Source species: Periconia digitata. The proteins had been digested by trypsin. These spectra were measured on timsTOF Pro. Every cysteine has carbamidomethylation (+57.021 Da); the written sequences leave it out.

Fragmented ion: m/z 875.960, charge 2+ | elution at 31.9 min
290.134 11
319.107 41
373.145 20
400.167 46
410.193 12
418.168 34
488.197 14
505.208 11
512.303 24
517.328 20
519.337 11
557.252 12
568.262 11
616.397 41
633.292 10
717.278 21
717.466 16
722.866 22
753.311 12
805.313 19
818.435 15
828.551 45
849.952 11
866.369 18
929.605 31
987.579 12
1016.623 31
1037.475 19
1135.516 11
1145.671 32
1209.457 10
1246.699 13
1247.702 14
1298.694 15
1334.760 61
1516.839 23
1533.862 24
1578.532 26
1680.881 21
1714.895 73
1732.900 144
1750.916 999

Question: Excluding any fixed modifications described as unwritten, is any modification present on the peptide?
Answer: No, none.

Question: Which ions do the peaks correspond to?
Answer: 517.328 -> y5; 616.397 -> y6; 828.551 -> y8; 929.605 -> y9; 1016.623 -> y10; 1145.671 -> y11; 1246.699 -> y12; 1533.862 -> y15; 319.107 -> b3; 418.168 -> b4; 505.208 -> b5; 1135.516 -> b11; 1516.839 -> y15-NH3; 400.167 -> b4-H2O; 717.278 -> b7-H2O; 1750.916 -> precursor; 1247.702 -> y12 isotope

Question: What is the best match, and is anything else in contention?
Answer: {"CGTVSTESTLVVTGLVK": "99%"}

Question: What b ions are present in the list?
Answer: b3, b4, b5 and b11.

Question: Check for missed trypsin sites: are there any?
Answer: Missed cleavages: none.

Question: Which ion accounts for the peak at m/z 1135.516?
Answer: Peak at m/z 1135.516, assigned b11: the first 11 residues (CGTVSTESTLV), charge 1+.

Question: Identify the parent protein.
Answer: Probable aspartate--tRNA ligase, cytoplasmic (PDIGIT_LOCUS10912, A0A9W4UML4), residues 204 to 220.